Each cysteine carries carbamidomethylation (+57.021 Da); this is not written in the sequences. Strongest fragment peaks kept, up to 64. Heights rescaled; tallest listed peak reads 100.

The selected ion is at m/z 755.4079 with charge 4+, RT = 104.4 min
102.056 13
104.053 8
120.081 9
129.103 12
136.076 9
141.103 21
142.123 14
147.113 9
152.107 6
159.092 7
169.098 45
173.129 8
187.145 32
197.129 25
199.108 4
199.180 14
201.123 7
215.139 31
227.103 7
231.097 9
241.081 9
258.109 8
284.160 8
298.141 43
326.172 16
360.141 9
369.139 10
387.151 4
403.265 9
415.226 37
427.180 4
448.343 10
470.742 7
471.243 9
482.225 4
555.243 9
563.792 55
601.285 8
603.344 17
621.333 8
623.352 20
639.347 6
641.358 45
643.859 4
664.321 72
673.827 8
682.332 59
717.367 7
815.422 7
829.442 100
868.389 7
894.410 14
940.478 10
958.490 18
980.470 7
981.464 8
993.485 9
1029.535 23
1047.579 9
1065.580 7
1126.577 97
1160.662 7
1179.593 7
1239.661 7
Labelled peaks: y1 147.113; y3 403.265; y5 603.344; y7 829.442; y7 2+ 415.226; y8 958.490; y9 1029.535; y10 1126.577; y10 2+ 563.792; y11 1239.661; b2 215.139; b5 601.285; b11 2+ 639.347; y1-H2O 129.103; y8-H2O 940.478; y8-H2O 2+ 470.742; b2-H2O 197.129; b3-H2O 326.172; a2 187.145; int. PA-CO 141.103; int. PA 169.098; int. TV-CO 173.129; int. EP-CO 199.108; int. TV 201.123; int. EP 227.103; int. TE 231.097; int. EQ 258.109; int. PAE 298.141; int. TEE 360.141; int. EEQ-H2O 369.139; int. EEQ 387.151; int. AEPE 427.180; int. PEAEQ 555.243; E immonium 102.056; y8-H2O 2+ isotope 471.243
Peptide candidates: {"LTEEQIEALLHTVTSILPAEPEAEQKK selected as M+1": "strong"}
Molecular formula: C133H221N33O46
Protein match: DNA-directed RNA polymerase III subunit RPC9 (CRCP, O75575)
Residues: 108-134
Neutral mass: 3017.602 Da (M+1 peak)
Stretches of unproven order: L1-T2, E3-Q5, I6-H11, T12-I16, P21-E22, A23-E24, Q25-K26

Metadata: Sample organism: Homo sapiens. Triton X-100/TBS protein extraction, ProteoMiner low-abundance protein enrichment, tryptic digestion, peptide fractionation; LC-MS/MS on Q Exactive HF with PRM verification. Sample conditions: material: kidney tissue; method: LC-MS/MS, Q Exactive HF. Protease: trypsin. The fragmentation method was HCD.